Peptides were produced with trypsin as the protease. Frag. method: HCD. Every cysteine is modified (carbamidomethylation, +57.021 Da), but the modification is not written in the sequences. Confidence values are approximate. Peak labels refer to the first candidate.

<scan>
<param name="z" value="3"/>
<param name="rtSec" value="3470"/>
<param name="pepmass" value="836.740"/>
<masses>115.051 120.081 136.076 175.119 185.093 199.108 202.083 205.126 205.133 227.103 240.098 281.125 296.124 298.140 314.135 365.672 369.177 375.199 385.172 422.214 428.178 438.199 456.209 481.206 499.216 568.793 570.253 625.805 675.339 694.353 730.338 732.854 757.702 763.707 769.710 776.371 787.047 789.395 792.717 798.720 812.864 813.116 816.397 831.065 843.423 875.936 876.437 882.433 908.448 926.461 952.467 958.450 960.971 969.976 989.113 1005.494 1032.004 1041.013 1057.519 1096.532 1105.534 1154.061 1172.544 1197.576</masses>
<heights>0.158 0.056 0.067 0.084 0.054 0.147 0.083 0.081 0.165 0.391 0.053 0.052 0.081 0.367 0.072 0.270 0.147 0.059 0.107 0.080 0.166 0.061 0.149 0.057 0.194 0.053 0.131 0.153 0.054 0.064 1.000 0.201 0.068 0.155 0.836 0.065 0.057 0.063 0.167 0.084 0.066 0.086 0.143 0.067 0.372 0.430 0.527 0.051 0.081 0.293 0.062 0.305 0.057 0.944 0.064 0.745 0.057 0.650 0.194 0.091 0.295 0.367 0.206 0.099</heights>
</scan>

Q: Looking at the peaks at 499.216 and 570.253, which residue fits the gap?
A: The two peaks differ by 71.037; this matches alanine (A), residue mass 71.037.

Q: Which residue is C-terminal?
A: Arginine [R].

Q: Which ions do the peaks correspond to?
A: 175.119 y1 +R, 375.199 y3 +AE, 730.338 y6 +PEE, 365.672 y6(2+), 843.423 y7 +L, 422.214 y7(2+), 958.450 y8 +D, 1057.519 y9 +V, 1172.544 y10 +D, 875.936 y15(2+), 926.461 y16(2+) +T, 969.976 y17(2+) +S, 1005.494 y18(2+) +A, 1041.013 y19(2+) +A, 1105.534 y20(2+) +E, 1154.061 y21(2+) +P, 769.710 y21(3+), 1197.576 y22(2+) +S, 798.720 y22(3+), 115.051 b1 +(carb)-A, 202.083 b2 +S, 428.178 b4 +PE, 499.216 b5 +A, 570.253 b6 +A, 960.971 y17-18(2+), 1032.004 y19-18(2+), 1096.532 y20-18(2+), 281.125 b3-18, 481.206 b5-18, 831.065 precursor-17(3+), 185.093 SP internal, 199.108 TP internal, 227.103 PE internal, 296.124 SPE-18 internal, 298.140 PEA internal, 314.135 SPE internal, 369.177 PEAA internal, 385.172 SPEA internal, 456.209 PEAAS internal, 694.353 PRDPID internal, 876.437 y15(2+) isotope

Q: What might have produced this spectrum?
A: (carb)-ASPEAASTPRDPIDVDLPEEAER
ID confidence: 99%
Lower-ranked matches: none